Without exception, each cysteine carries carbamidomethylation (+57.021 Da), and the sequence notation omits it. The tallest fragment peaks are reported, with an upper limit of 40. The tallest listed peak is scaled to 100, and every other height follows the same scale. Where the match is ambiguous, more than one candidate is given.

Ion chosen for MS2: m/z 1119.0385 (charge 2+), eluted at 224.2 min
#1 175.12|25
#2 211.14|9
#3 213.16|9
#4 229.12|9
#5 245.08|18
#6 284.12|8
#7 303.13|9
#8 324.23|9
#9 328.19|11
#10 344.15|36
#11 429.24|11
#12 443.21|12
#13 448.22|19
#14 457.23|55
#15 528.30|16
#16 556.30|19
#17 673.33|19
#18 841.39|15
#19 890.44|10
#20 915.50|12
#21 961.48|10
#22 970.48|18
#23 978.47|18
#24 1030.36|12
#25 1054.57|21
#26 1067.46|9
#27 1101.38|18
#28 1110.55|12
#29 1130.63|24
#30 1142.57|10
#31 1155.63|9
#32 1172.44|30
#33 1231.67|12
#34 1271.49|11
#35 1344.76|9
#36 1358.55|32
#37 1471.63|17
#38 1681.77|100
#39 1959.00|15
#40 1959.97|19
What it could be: {"LVDEVPILSVAACFCDGESR": "99%"}
Formula: C95H153N25O33S2; Monoisotopic mass: 2236.0504 Da; Precursor mass error: +5.4 ppm; Matched intensity: 63%; Residues the ladder does not order: L1-V2, P6-I7, S9-V10, C13-D16, G17-S19
Explained peaks: 175.12 = y_1 | 211.14 = int. PI | 213.16 = b_2 | 229.12 = int. EV | 245.08 = int. DE | 324.23 = int. PIL | 328.19 = b_3 | 344.15 = int. VDE | 429.24 = a_4 | 443.21 = int. VDEV | 448.22 = y_4 | 457.23 = b_4 | 528.30 = a_5 | 556.30 = b_5 | 841.39 = y_15^2 | 1030.36 = y_8 | 1172.44 = y_10 | 1358.55 = y_12 | 1471.63 = y_13 | 1681.77 = y_15

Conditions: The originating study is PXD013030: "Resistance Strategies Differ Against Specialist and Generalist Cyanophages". The proteins were cleaved with trypsin. Spectra from Q Exactive, fragmentation method HCD.